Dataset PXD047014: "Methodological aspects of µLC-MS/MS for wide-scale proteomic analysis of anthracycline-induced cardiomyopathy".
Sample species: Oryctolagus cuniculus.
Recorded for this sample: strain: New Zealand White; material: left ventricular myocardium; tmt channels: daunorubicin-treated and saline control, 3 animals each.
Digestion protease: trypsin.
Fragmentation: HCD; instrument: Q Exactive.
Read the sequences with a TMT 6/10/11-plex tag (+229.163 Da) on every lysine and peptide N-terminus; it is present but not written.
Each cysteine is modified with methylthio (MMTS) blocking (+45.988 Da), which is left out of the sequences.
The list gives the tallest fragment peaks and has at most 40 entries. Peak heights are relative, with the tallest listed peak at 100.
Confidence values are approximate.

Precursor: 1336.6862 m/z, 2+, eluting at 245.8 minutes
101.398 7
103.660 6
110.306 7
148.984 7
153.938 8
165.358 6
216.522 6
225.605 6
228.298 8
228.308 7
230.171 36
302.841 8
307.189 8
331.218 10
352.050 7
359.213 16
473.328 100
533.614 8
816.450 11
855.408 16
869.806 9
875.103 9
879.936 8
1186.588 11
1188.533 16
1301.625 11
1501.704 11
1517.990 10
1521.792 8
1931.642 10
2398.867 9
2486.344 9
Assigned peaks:
| m/z | ion |
|---|---|
| 473.328 | y2 |
| 230.171 | cleaved tag |
| 359.213 | b1 |
| 855.408 | b5 |
| 1188.533 | b8 |
| 816.450 | y5 |
| 1301.625 | b9 |
| 1501.704 | b11 |
| 331.218 | a1 |
Hits:
#1 EYFGEFGEIEAIELPMDPK - high
Precursor error: +3.0 ppm
Explained intensity: 56%
Bond coverage: 7 of 18
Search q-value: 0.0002
Protein: Heterogeneous nuclear ribonucleoprotein A/B (HNRNPAB, A0A5F9DI38)